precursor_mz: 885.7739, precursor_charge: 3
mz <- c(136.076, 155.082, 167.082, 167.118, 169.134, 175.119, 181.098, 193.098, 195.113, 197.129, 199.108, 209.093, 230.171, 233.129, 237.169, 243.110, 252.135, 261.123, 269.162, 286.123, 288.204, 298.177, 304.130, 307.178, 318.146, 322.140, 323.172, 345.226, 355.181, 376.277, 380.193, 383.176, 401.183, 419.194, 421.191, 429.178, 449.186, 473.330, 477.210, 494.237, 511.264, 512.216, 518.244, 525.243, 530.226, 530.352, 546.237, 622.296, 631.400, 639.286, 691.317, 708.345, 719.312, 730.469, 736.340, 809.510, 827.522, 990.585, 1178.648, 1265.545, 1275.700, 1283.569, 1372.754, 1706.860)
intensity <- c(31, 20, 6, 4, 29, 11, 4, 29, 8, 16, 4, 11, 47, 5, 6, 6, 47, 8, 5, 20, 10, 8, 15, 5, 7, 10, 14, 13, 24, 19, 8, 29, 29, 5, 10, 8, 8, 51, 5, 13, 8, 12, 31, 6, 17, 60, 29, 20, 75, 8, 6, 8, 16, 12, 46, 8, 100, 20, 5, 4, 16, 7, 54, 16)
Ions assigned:
mz,ion
376.28,y1 +K[+229.1629]
473.33,y2 +P
237.17,y2++
530.35,y3 +G
631.40,y4 +T
730.47,y5 +V
827.52,y6 +P
990.59,y7 +Y
1178.65,y9 +GM
1275.70,y10 +P
1372.75,y11 +P
1283.57,b13
809.51,y6-H2O
209.09,b2-H2O
429.18,b4-H2O
530.23,b5-H2O
199.11,a2
155.08,internal PG
167.12,internal PP-CO
169.13,internal PV-CO
195.11,internal PP
197.13,internal PV
233.13,internal YP-CO
243.11,internal NQ
252.14,internal PPG
261.12,internal YP
286.12,internal PGM
298.18,internal PVT
304.13,internal GYT-H2O
318.15,internal PGY
322.14,internal GYT
323.17,internal PPGA
380.19,internal PPGAG
383.18,internal PPGM
419.19,internal PGYT
449.19,internal PGMY
494.24,internal PPGAGN
525.24,internal PGAGNQ
546.24,internal PPGMY
136.08,Imm-Y
230.17,cleaved tag
Peptide candidates:
- EPGYTPPGAGNQNPPGMYPVTGPK[+229.1629] (prob. 0.90)
Formula: C116[13C]4H180N29[15N]O36S
Error: -0.1 ppm
Explained intensity: 73%
Cleavages seen: 10 of 23
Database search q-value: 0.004
From protein: Lipoma-preferred partner (LPP, Q93052)
Protein positions: 329-352
Species: Homo sapiens
Order not shown by the fragments: E1-N13, G16-M17

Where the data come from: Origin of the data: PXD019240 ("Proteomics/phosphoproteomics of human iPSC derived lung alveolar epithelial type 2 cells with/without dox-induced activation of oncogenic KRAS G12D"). Sample origin: Homo sapiens. The sample: strain: iPSC line with NKX2-1 GFP and SFTPC tdTomato reporters; material: iPSC-derived alveolar epithelial type 2 cells; genotype: doxycycline-inducible KRAS G12D in AAVS1; extract: whole proteome; tmt mix: doxycycline vs vehicle. Peptides were produced with trypsin as the protease. These spectra were measured on Q Exactive HF-X. Multiply charged fragments may be listed at their singly charged m/z, since the data were charge-deconvoluted.